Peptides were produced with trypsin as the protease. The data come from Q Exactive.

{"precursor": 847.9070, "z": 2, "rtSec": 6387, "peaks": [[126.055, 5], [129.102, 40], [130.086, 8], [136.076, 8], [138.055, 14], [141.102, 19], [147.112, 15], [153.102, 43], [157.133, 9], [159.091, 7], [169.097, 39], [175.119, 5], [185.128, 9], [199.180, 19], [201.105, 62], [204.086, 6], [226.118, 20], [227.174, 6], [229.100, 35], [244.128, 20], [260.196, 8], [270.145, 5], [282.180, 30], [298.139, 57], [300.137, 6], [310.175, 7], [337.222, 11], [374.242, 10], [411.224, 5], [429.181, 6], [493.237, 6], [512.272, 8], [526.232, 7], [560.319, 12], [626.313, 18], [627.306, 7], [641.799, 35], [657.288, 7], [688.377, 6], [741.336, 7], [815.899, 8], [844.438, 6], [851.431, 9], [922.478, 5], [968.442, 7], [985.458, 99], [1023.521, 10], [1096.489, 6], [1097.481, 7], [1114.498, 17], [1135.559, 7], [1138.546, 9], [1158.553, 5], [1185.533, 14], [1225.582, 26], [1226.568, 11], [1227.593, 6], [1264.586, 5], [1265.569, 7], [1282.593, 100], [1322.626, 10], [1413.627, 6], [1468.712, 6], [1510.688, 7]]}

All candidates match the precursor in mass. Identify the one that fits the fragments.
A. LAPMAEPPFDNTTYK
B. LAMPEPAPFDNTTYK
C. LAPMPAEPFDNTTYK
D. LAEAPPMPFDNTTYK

C, LAPMPAEPFDNTTYK.

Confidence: almost certain
Labelled peaks: 147.112 [y1] | 310.175 [y2] | 411.224 [y3] | 512.272 [y4] | 626.313 [y5] | 741.336 [y6] | 985.458 [y8] | 493.237 [y8 2+] | 1114.498 [y9] | 1185.533 [y10] | 1282.593 [y11] | 641.799 [y11 2+] | 1413.627 [y12] | 1510.688 [y13] | 185.128 [b2] | 282.180 [b3] | 129.102 [y1-H2O] | 130.086 [y1-NH3] | 968.442 [y8-NH3] | 1096.489 [y9-H2O] | 1097.481 [y9-NH3] | 1264.586 [y11-H2O] | 1265.569 [y11-NH3] | 157.133 [a2] | 141.102 [int AP-CO] | 169.097 [int AP] | 201.105 [int PM-CO] | 229.100 [int PM] | 298.139 [int PAE] | 300.137 [int APM] | 429.181 [int MPAE] | 526.232 [int PMPAE] | 657.288 [int PAEPFD] | 136.076 [imm(Y)]